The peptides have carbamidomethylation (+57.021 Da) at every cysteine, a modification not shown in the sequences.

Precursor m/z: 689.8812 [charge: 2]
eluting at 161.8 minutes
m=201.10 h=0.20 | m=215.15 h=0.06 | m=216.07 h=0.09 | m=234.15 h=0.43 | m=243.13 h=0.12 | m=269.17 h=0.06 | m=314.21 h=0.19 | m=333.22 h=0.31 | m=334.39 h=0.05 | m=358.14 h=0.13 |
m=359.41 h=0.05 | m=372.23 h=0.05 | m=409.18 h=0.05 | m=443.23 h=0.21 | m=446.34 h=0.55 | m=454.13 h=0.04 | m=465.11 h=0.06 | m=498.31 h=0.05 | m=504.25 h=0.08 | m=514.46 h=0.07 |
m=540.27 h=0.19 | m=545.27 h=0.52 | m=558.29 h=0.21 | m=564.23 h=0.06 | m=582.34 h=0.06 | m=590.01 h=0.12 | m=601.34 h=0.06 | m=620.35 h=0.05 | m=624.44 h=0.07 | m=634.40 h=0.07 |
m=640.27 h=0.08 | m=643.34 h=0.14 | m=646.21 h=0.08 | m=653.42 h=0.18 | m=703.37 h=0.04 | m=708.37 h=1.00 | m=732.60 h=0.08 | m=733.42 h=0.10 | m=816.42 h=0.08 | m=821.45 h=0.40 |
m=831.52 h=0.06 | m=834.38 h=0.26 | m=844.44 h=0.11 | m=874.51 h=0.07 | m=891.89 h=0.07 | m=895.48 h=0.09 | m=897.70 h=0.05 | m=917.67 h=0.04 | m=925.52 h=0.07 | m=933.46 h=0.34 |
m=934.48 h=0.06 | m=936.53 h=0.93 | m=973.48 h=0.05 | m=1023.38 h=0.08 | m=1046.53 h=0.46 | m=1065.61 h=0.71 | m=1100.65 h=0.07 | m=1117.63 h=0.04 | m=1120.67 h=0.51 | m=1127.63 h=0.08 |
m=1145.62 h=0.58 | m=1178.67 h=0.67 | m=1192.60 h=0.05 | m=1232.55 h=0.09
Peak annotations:
  234.15 y2
  333.22 y3
  446.34 y4
  545.27 y5
  708.37 y6
  821.45 y7
  936.53 y8
  1065.61 y9
  1178.67 y10
  590.01 y10++
  201.10 b2
  314.21 b3
  443.23 b4
  558.29 b5
  834.38 b7
  933.46 b8
  1046.53 b9
  1145.62 b10
  1232.55 b11
  216.07 y2-H2O
  540.27 b5-H2O
  653.42 b6-H2O
  816.42 b7-H2O
  1127.63 b10-H2O
  643.34 a6
  1117.63 a10
  934.48 b8 isotope
Match: AELEDLYVLVSK
Certainty: 99%
Monoisotopic mass: 1377.7391 Da | Precursor error: +6.3 ppm | Bonds covered: 10 of 11 | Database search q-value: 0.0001

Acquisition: The specimen is from Leishmania donovani. The protease here was trypsin. The mass spectrometer was LTQ Orbitrap Velos. Fragments were measured at unit resolution, so match them within 0.5 m/z.